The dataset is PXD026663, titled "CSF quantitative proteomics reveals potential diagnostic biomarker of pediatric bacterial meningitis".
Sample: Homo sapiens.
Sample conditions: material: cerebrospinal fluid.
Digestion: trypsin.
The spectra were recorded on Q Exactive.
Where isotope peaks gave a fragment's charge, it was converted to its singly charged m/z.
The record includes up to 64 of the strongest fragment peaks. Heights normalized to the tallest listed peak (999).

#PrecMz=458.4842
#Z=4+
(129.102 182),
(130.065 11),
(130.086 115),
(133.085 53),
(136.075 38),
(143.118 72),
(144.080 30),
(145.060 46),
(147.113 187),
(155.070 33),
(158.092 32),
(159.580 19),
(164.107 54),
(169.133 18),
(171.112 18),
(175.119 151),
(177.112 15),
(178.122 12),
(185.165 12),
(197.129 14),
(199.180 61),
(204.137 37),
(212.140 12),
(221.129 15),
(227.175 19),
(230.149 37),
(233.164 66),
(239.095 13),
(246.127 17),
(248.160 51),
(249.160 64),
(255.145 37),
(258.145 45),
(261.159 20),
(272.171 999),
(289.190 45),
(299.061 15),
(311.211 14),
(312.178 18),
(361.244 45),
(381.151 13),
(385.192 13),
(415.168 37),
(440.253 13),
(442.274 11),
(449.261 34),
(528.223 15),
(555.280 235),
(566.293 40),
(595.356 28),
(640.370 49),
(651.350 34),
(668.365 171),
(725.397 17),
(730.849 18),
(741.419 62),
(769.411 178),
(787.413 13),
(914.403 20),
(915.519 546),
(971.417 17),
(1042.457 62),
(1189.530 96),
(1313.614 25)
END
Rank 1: SGIIFAGHDKW[+31.9898]SLDPR, probability 35%
Neutral mass: 1829.908 Da
Ion assignments:
* 145.060 = b(2)
* 158.092 = y(1)-NH3
* 175.119 = y(1)
* 230.149 = a(3)
* 255.145 = y(2)-NH3
* 258.145 = b(3)
* 272.171 = y(2)
* 381.151 = int(AGHD)
* 730.849 = y(12)++
* 1313.614 = y(11)